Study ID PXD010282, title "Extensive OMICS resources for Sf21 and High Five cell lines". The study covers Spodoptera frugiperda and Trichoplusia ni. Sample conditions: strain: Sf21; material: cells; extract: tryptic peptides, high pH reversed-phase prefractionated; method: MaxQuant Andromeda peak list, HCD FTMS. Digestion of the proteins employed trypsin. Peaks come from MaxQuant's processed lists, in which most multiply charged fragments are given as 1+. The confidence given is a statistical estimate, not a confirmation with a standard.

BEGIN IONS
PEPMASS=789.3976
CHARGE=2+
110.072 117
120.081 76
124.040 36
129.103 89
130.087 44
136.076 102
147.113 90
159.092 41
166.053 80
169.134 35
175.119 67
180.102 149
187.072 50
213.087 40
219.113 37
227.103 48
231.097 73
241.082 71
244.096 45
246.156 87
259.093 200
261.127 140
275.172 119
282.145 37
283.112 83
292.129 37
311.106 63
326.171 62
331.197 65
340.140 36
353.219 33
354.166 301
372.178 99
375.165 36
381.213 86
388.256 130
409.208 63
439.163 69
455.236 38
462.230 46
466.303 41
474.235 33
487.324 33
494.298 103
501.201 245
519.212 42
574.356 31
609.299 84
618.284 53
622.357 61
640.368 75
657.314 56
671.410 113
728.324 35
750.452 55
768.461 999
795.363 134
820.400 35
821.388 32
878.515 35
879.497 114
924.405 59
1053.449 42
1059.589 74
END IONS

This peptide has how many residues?
Residue count: 14.

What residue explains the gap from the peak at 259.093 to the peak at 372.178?
The gap amounts to 113.085; the matching residue is leucine or isoleucine (L/I) at residue mass 113.084.

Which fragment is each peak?
y1-H2O at 129.10, y1-NH3 at 130.09, imm Y at 136.08, y1 at 147.11, a2 at 231.10, b2-H2O at 241.08, b2 at 259.09, int. LM(ox) at 261.13, y3 at 275.17, int. PPS at 282.15, int. M(ox)Y-CO at 283.11, int. YQ at 292.13, int. M(ox)Y at 311.11, b3-H2O at 354.17, b3 at 372.18, int. PPSV at 381.21, y4 at 388.26, int. M(ox)YQ at 439.16, y5 at 487.32, int. PPSVL at 494.30, b4-H2O at 501.20, b4 at 519.21, y6 at 574.36, y7 at 671.41, y8-H2O at 750.45, y8 at 768.46, y9-H2O at 878.52, y9-NH3 at 879.50, y10 at 1059.59

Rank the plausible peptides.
{"EELM(ox)YQPPSVLGAK": "99%"}

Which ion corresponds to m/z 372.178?
m/z: 372.178 | Ion: b3 | Description: the first 3 residues (EEL), charge 1+